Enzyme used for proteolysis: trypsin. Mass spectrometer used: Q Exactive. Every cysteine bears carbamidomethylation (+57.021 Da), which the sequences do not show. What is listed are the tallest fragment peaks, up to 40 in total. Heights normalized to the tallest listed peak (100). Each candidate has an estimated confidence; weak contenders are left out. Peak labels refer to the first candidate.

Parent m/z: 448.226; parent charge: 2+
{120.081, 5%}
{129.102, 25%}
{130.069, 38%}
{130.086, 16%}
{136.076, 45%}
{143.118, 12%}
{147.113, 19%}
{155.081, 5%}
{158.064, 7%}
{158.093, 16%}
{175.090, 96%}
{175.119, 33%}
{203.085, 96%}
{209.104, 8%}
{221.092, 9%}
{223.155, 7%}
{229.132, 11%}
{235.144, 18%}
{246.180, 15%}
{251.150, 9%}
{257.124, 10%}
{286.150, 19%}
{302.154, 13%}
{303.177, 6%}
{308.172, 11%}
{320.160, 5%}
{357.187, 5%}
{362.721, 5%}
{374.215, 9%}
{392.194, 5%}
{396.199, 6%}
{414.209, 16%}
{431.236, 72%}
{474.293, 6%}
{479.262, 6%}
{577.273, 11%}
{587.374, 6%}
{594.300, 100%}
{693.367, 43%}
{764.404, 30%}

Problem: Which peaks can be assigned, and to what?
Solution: y1 = 175.119 | y3 = 303.177 | y4 = 374.215 | y5 = 431.236 | y6 = 594.300 | y7 = 693.367 | y8 = 764.404 | b2 = 203.085 | b3 = 302.154 | y1-NH3 = 158.093 | y2-NH3 = 229.132 | y3-NH3 = 286.150 | y4-NH3 = 357.187 | y5-NH3 = 414.209 | y6-NH3 = 577.273 | a2 = 175.090 | internal YG = 221.092 | internal GAGA = 257.124 | internal VYG = 320.160 | immonium Y = 136.076

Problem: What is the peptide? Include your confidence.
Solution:
- MAVYGAGAR [very high, 99%]

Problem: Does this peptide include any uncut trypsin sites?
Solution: No missed sites.

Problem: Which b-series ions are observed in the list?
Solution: b2 and b3.

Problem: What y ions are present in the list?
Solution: y1, y3, y4, y5, y6, y7 and y8.